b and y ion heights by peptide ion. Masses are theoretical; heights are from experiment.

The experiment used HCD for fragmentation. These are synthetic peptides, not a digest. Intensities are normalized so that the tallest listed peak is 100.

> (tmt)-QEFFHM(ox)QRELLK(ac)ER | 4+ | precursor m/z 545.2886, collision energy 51
120.081 100 Imm-F
175.119 30 y1+
304.162 5 y2+
358.229 54 b1+
459.737 1 b5++
474.267 12 y3+
487.271 79 b2+
493.293 2 y7++
533.255 1 b6++
557.322 4 y8++
587.351 9 y4+
634.340 24 b3+
700.435 7 y5+
781.408 9 b4+
829.478 8 y6+

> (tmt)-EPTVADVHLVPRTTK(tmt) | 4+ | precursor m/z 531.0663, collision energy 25
394.250 50 y8+++
427.273 100 y9+++
465.800 33 y6++
522.342 83 y7++
539.790 17 b8++
590.872 50 y8++
697.919 17 y10++
842.446 83 b6+
941.514 17 b7+

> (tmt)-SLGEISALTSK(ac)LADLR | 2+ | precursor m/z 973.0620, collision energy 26
175.119 10 y1+
288.203 100 y2+
317.202 13 b1+
403.230 3 y3+
430.286 11 b2+
474.267 2 y4+
487.308 4 b3+
587.351 2 y5+
616.350 13 b4+
729.434 9 b5+
757.457 1 y6+
816.466 4 b6+
844.489 2 y7+
887.504 3 b7+
945.536 5 y8+
1000.588 4 b8+
1058.620 2 y9+
1101.635 1 b9+
1188.667 1 b10+
1216.690 2 y11+

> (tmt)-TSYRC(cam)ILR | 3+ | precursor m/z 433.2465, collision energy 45
175.119 100 y1+
288.203 27 y2+
331.218 38 b1+
359.213 2 y5++
369.211 33 b4++
401.287 15 y3+
418.250 50 b2+
440.745 2 y6++
449.226 8 b5++
484.261 4 y7++
561.318 27 y4+
581.313 12 b3+
737.414 1 b4+

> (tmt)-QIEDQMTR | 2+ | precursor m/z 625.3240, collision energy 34
175.119 33 y1+
276.167 4 y2+
358.229 33 b1+
407.207 3 y3+
471.313 14 b2+
535.266 100 y4+
600.355 20 b3+
650.293 16 y5+
715.382 94 b4+
779.335 8 y6+
843.441 36 b5+
892.419 27 y7+
974.481 16 b6+

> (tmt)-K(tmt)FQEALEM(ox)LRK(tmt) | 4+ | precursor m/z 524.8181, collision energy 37
294.218 25 b1++
323.234 17 y3++
367.752 17 b2++
376.276 50 y1+
396.752 8 y4++
431.781 25 b3++
496.302 58 b4++
517.815 17 y6++
531.821 100 b5++
553.334 17 y7++
588.363 75 b6++
652.884 92 b7++
726.402 8 b8++
860.995 33 b10++

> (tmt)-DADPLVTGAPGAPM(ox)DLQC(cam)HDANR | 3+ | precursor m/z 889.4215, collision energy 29
175.119 11 y1+
289.162 4 y2+
345.197 7 b1+
360.199 21 y3+
416.234 8 b2+
475.226 12 y4+
507.233 4 y8++
531.261 98 b3+
564.746 4 y9++
612.285 12 y5+
628.314 27 b4+
686.790 33 y11++
722.309 3 y12++
741.398 100 b5+
772.315 16 y6+
799.346 26 y14++
840.466 42 b6+
900.374 16 y7+
941.514 13 b7+
998.536 32 b8+
1013.458 26 y8+
1069.573 59 b9+
1128.485 12 y9+
1223.647 6 b11+
1294.684 8 b12+
1372.573 22 y11+
1500.632 5 y13+
1597.685 10 y14+